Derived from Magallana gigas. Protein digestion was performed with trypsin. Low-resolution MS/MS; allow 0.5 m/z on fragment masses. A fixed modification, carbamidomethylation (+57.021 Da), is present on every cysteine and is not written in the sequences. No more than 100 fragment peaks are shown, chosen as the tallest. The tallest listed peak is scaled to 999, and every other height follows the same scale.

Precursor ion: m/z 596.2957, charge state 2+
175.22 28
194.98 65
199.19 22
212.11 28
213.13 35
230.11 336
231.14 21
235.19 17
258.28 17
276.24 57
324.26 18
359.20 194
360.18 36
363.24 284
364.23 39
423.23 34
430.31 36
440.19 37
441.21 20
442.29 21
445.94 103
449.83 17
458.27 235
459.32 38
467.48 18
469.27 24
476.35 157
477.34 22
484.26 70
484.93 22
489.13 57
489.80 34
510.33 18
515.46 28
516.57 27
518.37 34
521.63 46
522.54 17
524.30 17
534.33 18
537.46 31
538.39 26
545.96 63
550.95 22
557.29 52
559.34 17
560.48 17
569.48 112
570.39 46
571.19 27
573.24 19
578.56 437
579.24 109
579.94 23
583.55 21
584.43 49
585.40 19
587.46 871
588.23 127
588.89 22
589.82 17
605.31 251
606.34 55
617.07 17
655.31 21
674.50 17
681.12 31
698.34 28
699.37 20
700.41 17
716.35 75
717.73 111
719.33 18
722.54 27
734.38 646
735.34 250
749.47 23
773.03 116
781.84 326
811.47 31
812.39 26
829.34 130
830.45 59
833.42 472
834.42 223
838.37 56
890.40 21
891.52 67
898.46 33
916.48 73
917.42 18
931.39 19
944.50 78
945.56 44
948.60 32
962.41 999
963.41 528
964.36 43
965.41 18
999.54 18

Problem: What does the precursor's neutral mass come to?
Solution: 1190.577 Da, calculated as (m/z − 1.00728) × 2.

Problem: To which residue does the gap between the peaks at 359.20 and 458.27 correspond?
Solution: Subtraction gives 99.07, which matches the residue mass of valine (V) (99.07).

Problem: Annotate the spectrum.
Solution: 175.22 [y1 +R]; 276.24 [y2 +T]; 363.24 [y3 +S]; 476.35 [y4 +L]; 605.31 [y5 +E]; 734.38 [y6 +E]; 833.42 [y7 +V]; 962.41 [y8 +E]; 230.11 [b2 +TQ]; 359.20 [b3 +E]; 458.27 [b4 +V]; 829.34 [b7 +EEL]; 916.48 [b8 +S]; 944.50 [y8-H2O]; 212.11 [b2-H2O]; 213.13 [b2-NH3]; 440.19 [b4-H2O]; 698.34 [b6-H2O]; 811.47 [b7-H2O]; 898.46 [b8-H2O]; 430.31 [a4]; 587.46 [parent-H2O²⁺]; 360.18 [b3+i]; 364.23 [y3+i]; 477.34 [y4+i]; 606.34 [y5+i]; 735.34 [y6+i]; 830.45 [b7+i]; 834.42 [y7+i]; 917.42 [b8+i]; 963.41 [y8+i]

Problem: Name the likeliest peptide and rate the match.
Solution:
1) TQEVEELSTR: very high, 99%